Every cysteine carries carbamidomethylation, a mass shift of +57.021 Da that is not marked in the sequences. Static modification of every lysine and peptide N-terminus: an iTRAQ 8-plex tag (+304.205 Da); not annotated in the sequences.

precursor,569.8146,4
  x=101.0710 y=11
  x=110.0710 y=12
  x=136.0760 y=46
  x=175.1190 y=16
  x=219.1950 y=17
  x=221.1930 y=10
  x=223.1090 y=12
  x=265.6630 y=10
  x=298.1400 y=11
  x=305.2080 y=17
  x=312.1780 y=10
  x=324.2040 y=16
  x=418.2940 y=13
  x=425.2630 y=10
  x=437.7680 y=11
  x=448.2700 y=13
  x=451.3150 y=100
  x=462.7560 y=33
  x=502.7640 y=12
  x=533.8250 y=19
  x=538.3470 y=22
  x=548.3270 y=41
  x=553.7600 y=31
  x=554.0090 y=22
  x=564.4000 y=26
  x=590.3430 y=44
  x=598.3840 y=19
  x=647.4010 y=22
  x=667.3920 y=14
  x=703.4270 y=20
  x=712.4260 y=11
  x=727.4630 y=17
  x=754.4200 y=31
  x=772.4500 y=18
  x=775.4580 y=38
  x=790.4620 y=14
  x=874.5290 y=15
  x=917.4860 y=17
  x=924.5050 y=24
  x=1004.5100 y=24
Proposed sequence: ATAVQVLSYDPDNFK (prob. 99%)
Formula: C89[13C]14H162N24[15N]2O31 | Theoretical neutral mass: 2275.2310 Da | Precursor mass error: -0.7 ppm | Intensity explained: 41% | Protein match: peptidylprolyl isomerase (PTTT1_LOCUS7101, A0A8J9T6F8) | Position in protein: 203-217 | Taxon: Phaeodactylum tricornutum | Precursor neutral mass: 2275.229 Da | Order not shown by the fragments: A1-A3, L7-D10, P11-D12
Fragment matches: 101.0710 is Q immonium, 136.0760 is Y immonium, 451.3150 is y1, 462.7560 is y5++, 548.3270 is b3, 598.3840 is y2, 647.4010 is b4, 712.4260 is y3, 775.4580 is b5, 874.5290 is b6, 924.5050 is y5

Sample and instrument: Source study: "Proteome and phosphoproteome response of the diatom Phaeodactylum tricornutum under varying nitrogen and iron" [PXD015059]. The sample analysed here came from Phaeodactylum tricornutum. The proteins had been digested by trypsin. Measured on LTQ Orbitrap Velos.